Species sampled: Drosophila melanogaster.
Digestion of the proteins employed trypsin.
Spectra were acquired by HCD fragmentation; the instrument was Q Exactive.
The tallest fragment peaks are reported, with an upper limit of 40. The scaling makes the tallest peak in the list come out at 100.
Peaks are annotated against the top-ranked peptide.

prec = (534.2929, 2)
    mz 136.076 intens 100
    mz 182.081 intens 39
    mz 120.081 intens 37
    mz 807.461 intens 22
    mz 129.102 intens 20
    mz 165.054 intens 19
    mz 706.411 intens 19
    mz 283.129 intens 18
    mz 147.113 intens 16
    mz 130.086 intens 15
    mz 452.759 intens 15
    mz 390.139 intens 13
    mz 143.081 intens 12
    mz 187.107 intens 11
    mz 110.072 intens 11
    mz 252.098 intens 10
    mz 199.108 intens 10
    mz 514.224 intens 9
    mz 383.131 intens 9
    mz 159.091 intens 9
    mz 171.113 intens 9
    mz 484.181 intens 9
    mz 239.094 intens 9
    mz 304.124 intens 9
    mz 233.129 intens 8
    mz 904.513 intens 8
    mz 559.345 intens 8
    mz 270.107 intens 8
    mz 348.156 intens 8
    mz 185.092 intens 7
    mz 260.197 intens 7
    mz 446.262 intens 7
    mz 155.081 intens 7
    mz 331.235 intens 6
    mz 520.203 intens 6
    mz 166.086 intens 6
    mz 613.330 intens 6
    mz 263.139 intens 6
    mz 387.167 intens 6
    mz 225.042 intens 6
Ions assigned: 147.11 is y1 +K, 260.20 is y2 +L, 331.24 is y3 +A, 446.26 is y4 +D, 559.35 is y5 +I, 706.41 is y6 +F, 807.46 is y7 +T, 904.51 is y8 +P, 452.76 is y8(2+), 129.10 is y1-18, 130.09 is y1-17, 233.13 is a2, 171.11 is internal PT-28, 199.11 is internal PT, 120.08 is F immonium, 136.08 is Y immonium
Best match: YPTFIDALK
Match confidence: secure
Close rivals: none close
Modifications: none
Monoisotopic mass: 1066.5699 Da
Bonds covered: 8 of 8
Protein: Pescadillo homolog (CG4364, Q9VL96)
Position in protein: 122-130